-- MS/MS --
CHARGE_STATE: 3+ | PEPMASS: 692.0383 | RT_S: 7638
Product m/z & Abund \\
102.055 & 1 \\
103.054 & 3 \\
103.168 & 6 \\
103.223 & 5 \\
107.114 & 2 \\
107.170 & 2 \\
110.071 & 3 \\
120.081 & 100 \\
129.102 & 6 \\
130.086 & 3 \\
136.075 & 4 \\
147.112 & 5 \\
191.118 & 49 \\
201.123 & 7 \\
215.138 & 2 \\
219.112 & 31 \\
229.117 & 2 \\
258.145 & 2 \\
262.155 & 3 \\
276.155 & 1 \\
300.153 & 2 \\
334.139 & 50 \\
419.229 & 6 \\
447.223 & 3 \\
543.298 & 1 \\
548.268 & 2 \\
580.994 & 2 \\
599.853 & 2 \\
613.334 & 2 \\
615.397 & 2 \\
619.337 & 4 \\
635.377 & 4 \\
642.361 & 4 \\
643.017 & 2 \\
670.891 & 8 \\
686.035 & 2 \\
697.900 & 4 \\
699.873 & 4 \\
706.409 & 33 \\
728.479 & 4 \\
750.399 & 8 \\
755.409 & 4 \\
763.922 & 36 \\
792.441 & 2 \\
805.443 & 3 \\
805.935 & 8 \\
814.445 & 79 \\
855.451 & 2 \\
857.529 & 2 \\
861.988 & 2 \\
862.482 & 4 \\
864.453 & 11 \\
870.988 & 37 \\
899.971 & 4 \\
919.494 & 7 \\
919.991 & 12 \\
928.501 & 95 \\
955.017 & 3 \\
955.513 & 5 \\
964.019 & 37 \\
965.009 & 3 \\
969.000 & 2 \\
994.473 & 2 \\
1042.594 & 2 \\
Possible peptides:
#1 FADLTDAAARNAELLRQAK (99%)
Theoretical neutral mass: 2073.0967 Da
Intensity explained: 90%
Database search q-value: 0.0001
Protein: Glial fibrillary acidic protein (GFAP, P14136)
Protein positions: 261-279
Taxon: Homo sapiens
Neutral mass: 2073.093 Da
Order not fixed by the main ion series: N11-E13, L15-A18
Peak assignments: imm E 102.055, imm F 120.081, y1-H2O 129.102, y1-NH3 130.086, y1 147.112, a2 191.118, y2-NH3 201.123, LT internal 215.138, b2 219.112, DL internal 229.117, ADL internal 300.153, b3 334.139, a4 419.229, b4 447.223, b5 548.268, y16+++ 580.994, y10++ 599.853, y5 615.397, y17+++ 619.337, y11++ 635.377, y18+++ 643.017, y12++ 670.891, precursor-H2O+++ 686.035, y13-NH3++ 697.900, y13++ 706.409, y6 728.479, y14-NH3++ 755.409, y14++ 763.922, y15-H2O++ 805.443, y15-NH3++ 805.935, y15++ 814.445, y16-H2O++ 861.988, y16-NH3++ 862.482, y16++ 870.988, y17-H2O++ 919.494, y17-H2O++ iso1 919.991, y17++ 928.501, y18-H2O++ 955.017, y18-H2O++ iso1 955.513, y18++ 964.019, y9 1042.594

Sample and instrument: Organism: Homo sapiens. The sample: material: brain; extract: sarkosyl-insoluble fraction; method: label-free LC-MS/MS, Q Exactive Plus. The proteins had been digested by trypsin. Fragmentation: HCD.